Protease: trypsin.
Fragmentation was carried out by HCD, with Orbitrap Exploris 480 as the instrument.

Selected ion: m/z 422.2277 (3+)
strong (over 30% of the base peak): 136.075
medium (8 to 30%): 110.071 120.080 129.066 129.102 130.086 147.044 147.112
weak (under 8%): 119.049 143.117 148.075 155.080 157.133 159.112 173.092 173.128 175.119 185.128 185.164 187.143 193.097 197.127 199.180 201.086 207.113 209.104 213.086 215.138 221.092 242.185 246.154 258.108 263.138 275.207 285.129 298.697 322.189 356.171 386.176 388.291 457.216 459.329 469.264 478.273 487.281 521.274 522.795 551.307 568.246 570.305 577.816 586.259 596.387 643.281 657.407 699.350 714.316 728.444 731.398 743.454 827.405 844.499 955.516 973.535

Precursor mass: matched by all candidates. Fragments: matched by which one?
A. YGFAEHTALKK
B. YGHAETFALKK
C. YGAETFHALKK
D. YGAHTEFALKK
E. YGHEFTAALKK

C = YGAETFHALKK.

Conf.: high, 99%
Explained peaks: 110.071: imm(H) | 120.080: imm(F) | 129.066: internal GA | 129.102: y1-H2O | 130.086: y1-NH3 | 136.075: imm(Y) | 147.112: y1 | 157.133: internal AL-CO | 173.092: internal AE-CO | 185.128: internal AL | 193.097: a2 | 201.086: internal AE | 209.104: internal HA | 221.092: b2 | 242.185: internal LK | 258.108: internal GAE | 275.207: y2 | 298.697: y5++ | 322.189: internal HAL | 356.171: internal FHA | 388.291: y3 | 457.216: internal TFHA | 459.329: y4 | 478.273: y8-H2O++ | 487.281: y8++ | 522.795: y9++ | 551.307: y10++ | 596.387: y5 | 743.454: y6 | 844.499: y7 | 973.535: y8